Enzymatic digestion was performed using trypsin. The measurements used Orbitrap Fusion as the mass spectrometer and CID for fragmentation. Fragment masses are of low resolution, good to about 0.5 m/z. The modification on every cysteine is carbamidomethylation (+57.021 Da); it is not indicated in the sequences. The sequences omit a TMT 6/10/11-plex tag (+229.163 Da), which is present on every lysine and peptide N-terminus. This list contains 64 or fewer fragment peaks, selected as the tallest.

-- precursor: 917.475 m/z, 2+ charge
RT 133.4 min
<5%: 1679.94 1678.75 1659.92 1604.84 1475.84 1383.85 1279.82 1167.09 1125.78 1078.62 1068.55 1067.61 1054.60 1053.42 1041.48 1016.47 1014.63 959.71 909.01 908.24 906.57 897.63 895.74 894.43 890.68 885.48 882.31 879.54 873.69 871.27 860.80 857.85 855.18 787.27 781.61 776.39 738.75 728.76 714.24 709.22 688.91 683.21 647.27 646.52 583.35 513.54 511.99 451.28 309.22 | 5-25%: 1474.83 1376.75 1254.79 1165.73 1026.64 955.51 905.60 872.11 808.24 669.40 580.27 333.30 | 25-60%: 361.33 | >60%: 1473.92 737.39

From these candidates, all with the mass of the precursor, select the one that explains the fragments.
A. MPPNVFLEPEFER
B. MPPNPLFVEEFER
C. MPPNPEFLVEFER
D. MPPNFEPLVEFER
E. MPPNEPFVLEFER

Candidate B.

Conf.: 0.99
Assigned peaks: 451.28 -> y3 +FER; 580.27 -> y4 +E; 955.51 -> y7 +FVE; 1068.55 -> y8 +L; 1165.73 -> y9 +P; 583.35 -> y9^2; 1279.82 -> y10 +N; 1376.75 -> y11 +P; 688.91 -> y11^2; 1473.92 -> y12 +P; 737.39 -> y12^2; 361.33 -> b1 +M; 669.40 -> b4 +PPN; 879.54 -> b6 +PL; 1026.64 -> b7 +F; 1125.78 -> b8 +V; 1254.79 -> b9 +E; 1383.85 -> b10 +E; 1659.92 -> b12 +FE; 333.30 -> a1; 1474.83 -> y12 M+1